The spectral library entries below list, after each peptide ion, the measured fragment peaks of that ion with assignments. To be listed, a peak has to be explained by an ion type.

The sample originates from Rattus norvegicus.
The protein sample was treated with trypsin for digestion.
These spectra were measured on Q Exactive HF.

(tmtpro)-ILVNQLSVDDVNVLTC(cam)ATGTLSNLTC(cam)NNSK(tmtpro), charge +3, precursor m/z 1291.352
187.1080 : 4 = internal-SV | 214.1189 : 6 = internal-VN | 243.1087 : 4 = internal-NQ | 262.0859 : 3 = internal-TC(cam) | 305.2144 : 6 = tag ion | 330.1302 : 5 = internal-VDD | 333.1230 : 4 = internal-TC(cam)A | 390.3044 : 4 = a1 |
417.1615 : 10 = internal-SVDD | 418.2986 : 26 = b1 | 444.1730 : 4 = internal-DDVN | 451.3201 : 23 = y1 | 531.3826 : 21 = b2 | 538.3523 : 23 = y2 | 630.4512 : 43 = b3 | 652.3954 : 15 = y3 |
744.4947 : 23 = b4 | 766.4391 : 24 = y4 | 872.5526 : 61 = b5 | 909.4425 : 5 = y5-NH3 | 926.4684 : 37 = y5 | 985.6368 : 86 = b6 | 1010.4918 : 4 = y6-NH3 | 1027.5161 : 59 = y6 |
1054.6571 : 33 = b7-H2O | 1072.6703 : 44 = b7 | 1123.5791 : 4 = y7-NH3 | 1140.6018 : 20 = y7 | 1153.7264 : 46 = b8-H2O | 1171.7383 : 21 = b8 | 1237.6168 : 6 = y8-NH3 | 1254.6449 : 21 = y8 |
1286.7659 : 18 = b9 | 1324.6588 : 16 = y9-NH3 | 1341.6760 : 46 = y9 | 1384.7697 : 4 = b10-NH3 | 1401.7916 : 36 = b10 | 1436.7401 : 4 = y10-H2O | 1454.7590 : 19 = y10 | 1500.8594 : 39 = b11 |
1555.8076 : 6 = y11 | 1594.8058 : 9 = y12-H2O | 1612.8300 : 17 = y12 | 1614.9080 : 20 = b12 | 1695.9530 : 14 = b13-H2O | 1713.9705 : 100 = b13 | 1767.8889 : 4 = y14-NH3 | 1827.0564 : 13 = b14
Posterior probability: 0.99

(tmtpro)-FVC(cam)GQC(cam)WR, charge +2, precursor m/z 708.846
120.0809 : 7 = imm F | 158.0925 : 4 = y1-NH3 | 159.0917 : 10 = imm W | 175.1190 : 16 = y1 | 305.2146 : 13 = tag ion | 344.1719 : 4 = y2-NH3 | 361.1987 : 3 = y2 | 424.2881 : 5 = a1 |
452.2831 : 12 = b1 | 504.2026 : 5 = y3-NH3 | 551.3519 : 9 = b2 | 706.3102 : 7 = y5 | 711.3820 : 6 = b3 | 768.4041 : 4 = b4 | 849.3138 : 4 = y6-NH3 | 866.3405 : 9 = y6 |
868.4668 : 3 = a5 | 896.4615 : 10 = b5 | 965.4080 : 12 = y7 | 1028.4976 : 3 = a6 | 1056.4945 : 5 = b6 | 1416.6851 : 100 = p
Posterior probability: 0.99

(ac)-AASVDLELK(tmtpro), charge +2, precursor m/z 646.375
114.0549 : 7 = b1 | 141.0659 : 8 = internal-AS-H2O | 157.0972 : 4 = a2 | 159.0764 : 6 = internal-AS | 159.1128 : 10 = internal-SV-CO | 185.0921 : 30 = b2 | 187.1077 : 8 = internal-SV | 201.1233 : 9 = internal-DL-CO |
215.1026 : 4 = internal-VD | 215.1390 : 2 = internal-LE-CO | 229.1184 : 5 = internal-DL | 243.1339 : 5 = internal-LE | 244.1292 : 11 = a3 | 254.1136 : 97 = b3-H2O | 272.1242 : 44 = b3 | 302.1347 : 39 = internal-SVD |
305.2144 : 8 = tag ion | 328.1864 : 2 = internal-VDL | 343.1972 : 3 = a4 | 353.1819 : 44 = b4-H2O | 358.1609 : 5 = internal-DLE | 371.1925 : 16 = b4 | 373.1718 : 34 = internal-ASVD | 415.2191 : 2 = internal-SVDL |
451.3199 : 100 = y1 | 457.2292 : 2 = internal-VDLE | 468.2090 : 8 = b5-H2O | 486.2196 : 29 = b5 | 546.3925 : 1 = y2-H2O | 564.4039 : 88 = y2 | 599.3036 : 4 = b6 | 675.4360 : 13 = y3-H2O |
693.4466 : 57 = y3 | 806.5306 : 25 = y4 | 903.5468 : 4 = y5-H2O | 921.5574 : 40 = y5 | 1020.6262 : 4 = y6
Posterior probability: 0.99